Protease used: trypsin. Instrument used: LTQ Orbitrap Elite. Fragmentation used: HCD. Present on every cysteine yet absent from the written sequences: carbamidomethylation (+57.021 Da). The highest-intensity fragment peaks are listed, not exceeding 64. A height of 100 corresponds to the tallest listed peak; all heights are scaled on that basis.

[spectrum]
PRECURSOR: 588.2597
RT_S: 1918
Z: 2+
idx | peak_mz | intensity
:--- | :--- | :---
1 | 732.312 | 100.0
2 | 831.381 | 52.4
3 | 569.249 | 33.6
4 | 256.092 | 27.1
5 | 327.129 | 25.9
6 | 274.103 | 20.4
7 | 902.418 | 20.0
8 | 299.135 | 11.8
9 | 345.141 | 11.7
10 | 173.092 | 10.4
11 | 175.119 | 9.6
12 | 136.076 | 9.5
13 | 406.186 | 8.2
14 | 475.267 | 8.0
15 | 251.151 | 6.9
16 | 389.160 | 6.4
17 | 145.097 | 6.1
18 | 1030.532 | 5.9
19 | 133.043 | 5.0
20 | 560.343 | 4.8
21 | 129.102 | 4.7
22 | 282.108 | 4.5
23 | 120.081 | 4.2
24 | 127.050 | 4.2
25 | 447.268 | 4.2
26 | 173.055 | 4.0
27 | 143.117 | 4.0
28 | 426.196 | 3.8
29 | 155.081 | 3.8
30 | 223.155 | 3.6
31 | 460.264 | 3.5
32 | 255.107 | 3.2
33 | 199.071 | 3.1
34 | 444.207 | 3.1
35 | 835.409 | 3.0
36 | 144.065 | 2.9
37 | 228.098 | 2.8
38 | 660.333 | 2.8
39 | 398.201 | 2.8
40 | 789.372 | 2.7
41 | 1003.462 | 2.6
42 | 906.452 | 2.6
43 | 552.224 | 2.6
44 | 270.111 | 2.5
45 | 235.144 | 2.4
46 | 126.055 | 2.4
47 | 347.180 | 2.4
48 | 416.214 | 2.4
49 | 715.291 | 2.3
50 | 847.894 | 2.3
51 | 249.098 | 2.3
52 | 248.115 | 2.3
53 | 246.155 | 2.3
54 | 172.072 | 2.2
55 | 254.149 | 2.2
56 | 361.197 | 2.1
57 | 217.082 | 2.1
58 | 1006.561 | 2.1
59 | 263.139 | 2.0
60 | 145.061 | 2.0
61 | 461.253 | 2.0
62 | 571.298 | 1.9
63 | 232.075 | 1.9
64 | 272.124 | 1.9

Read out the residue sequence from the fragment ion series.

The uncharged mass of the precursor at m/z 588.2597 (2+) is 1174.505 Da.

y-ion series, C-terminus onward, starting at 19.018 (water plus a proton):
y1 175.119: +156.101 = R
y2 246.155: +71.036 = A
y3 406.186: +160.031 = C(+57.02)
y4 569.249: +163.063 = Y
y5 732.312: +163.063 = Y
y6 831.381: +99.069 = V
y7 902.418: +71.037 = A
y8 1003.462: +101.044 = T
From the last y ion up to MH+: 172.05 = a gap consistent with D + G

b series | from N-terminus | start H+ (1.007):
b2 173.055: +172.048 = a gap consistent with D + G
b3 274.103: +101.048 = T
b4 345.141: +71.038 = A
b5 444.207: +99.066 = V

These steps get as far as [172.048]TAVYYCAR, leaving the gaps open.

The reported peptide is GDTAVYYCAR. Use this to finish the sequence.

172.048: GD, 172.048 by calculation
Peptide mass: 1174.508 Da (calculated).

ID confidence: 0.99
Identified fragments:
- y1 +R, 175.119
- y2 +A, 246.155
- y3 +C, 406.186
- y4 +Y, 569.249
- y5 +Y, 732.312
- y6 +V, 831.381
- y7 +A, 902.418
- y8 +T, 1003.462
- b2 +GD, 173.055
- b3 +T, 274.103
- b4 +A, 345.141
- b5 +V, 444.207
- y3-NH3, 389.160
- y4-NH3, 552.224
- y5-NH3, 715.291
- b3-H2O, 256.092
- b4-H2O, 327.129
- b5-H2O, 426.196
- a2, 145.061
- a5, 416.214
- int(TA-CO), 145.097
- int(TA-H2O), 155.081
- int(TA), 173.092
- int(DT-H2O), 199.071
- int(DT), 217.082
- int(CA), 232.075
- int(VY-CO), 235.144
- int(VY), 263.139
- immonium C(cam), 133.043
- immonium Y, 136.076